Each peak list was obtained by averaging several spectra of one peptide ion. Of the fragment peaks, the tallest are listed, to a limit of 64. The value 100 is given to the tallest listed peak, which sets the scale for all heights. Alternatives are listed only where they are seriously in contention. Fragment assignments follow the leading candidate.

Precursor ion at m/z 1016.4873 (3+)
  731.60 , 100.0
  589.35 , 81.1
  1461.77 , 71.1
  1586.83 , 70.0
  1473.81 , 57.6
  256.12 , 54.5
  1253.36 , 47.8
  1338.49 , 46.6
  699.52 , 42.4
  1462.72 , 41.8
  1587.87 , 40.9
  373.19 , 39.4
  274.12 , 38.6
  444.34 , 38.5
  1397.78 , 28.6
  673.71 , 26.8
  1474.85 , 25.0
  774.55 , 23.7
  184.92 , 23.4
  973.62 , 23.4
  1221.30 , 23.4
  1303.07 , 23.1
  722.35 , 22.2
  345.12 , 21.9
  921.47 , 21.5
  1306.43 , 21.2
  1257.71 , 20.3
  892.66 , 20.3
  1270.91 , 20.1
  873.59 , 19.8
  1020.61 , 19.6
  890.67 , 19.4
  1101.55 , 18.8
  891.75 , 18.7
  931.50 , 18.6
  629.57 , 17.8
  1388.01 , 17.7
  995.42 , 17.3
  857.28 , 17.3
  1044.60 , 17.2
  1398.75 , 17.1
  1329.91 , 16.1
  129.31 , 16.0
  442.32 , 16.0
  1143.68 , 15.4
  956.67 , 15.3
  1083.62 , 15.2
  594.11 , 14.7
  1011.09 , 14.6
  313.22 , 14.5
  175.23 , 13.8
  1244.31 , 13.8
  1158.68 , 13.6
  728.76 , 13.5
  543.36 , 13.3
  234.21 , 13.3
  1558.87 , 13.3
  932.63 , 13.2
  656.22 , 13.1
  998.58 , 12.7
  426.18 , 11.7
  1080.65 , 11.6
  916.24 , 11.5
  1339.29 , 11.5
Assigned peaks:
234.21,y2 +SK
589.35,y5 +PEE
774.55,y7 +GK
921.47,y8 +M(ox)
1020.61,y9 +V
1461.77,y13
731.60,y13²⁺
1080.65,y19²⁺
1253.36,y22²⁺ +TED
1303.07,y23²⁺ +V
1338.49,y24²⁺ +A
892.66,y24³⁺
1388.01,y25²⁺ +V
274.12,b3 +DSA
373.19,b4 +V
444.34,b5 +A
543.36,b6 +V
1044.60,b10
1158.68,b11 +N
1257.71,b12 +V
629.57,b12²⁺
1473.81,b14 +SE
1586.83,b15 +L
1244.31,y22-H2O²⁺
256.12,b3-H2O
426.18,b5-H2O
890.67,b17-H2O²⁺
1221.30,b23-H2O²⁺
1462.72,y13+i
1474.85,b14+i
1587.87,b15+i
Candidates:
1. DSAVAVTEDRNVSELPNTEVM(ox)GKPEESK	confident, 99%
PTMs: oxidation on M21 | Molecular formula: C125H207N35O51S | Theoretical neutral mass: 3046.4401 Da | Intensity explained: 64% | Order not shown by the fragments: D1-A3, T7-D9, S13-E14, P16-E19, G22-K23, P24-E26, S27-K28

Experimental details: The origin of the sample is Zea mays. Fragmentation by HCD. Expect fragment mass errors of up to 0.5 m/z.